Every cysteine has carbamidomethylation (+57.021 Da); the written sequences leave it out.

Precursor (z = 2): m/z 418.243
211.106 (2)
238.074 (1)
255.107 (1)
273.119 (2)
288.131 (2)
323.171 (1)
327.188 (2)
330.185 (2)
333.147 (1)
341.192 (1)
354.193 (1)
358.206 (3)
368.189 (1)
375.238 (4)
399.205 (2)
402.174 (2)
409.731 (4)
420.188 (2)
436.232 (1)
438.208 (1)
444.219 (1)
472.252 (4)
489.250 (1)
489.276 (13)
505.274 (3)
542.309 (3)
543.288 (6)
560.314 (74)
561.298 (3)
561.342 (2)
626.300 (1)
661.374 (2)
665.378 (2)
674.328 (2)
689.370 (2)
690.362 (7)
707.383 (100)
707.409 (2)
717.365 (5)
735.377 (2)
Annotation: 375.238 -> y3, 489.276 -> y4, 560.314 -> y5, 707.383 -> y6, 354.193 -> y6(2+), 661.374 -> b6, 358.206 -> y3-17, 472.252 -> y4-17, 542.309 -> y5-18, 543.288 -> y5-17, 689.370 -> y6-18, 690.362 -> y6-17, 330.185 -> b3-17, 444.219 -> b4-17, 409.731 -> prec-17(2+), 255.107 -> int. ANS-18, 273.119 -> int. ANS, 420.188 -> int. FANS
Best candidate: KFANSLR (99%)
Chemical formula: C37H62N12O10; Bond coverage: 5 of 6; Species: Flavobacterium johnsoniae; Precursor neutral mass: 834.471 Da; Order not fixed by the main ion series: S5-L6

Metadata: Sampled organism(s): Flavobacterium johnsoniae. Conditions of this sample: medium: CYE medium. Protein cleavage by trypsin. These spectra were measured on timsTOF Pro.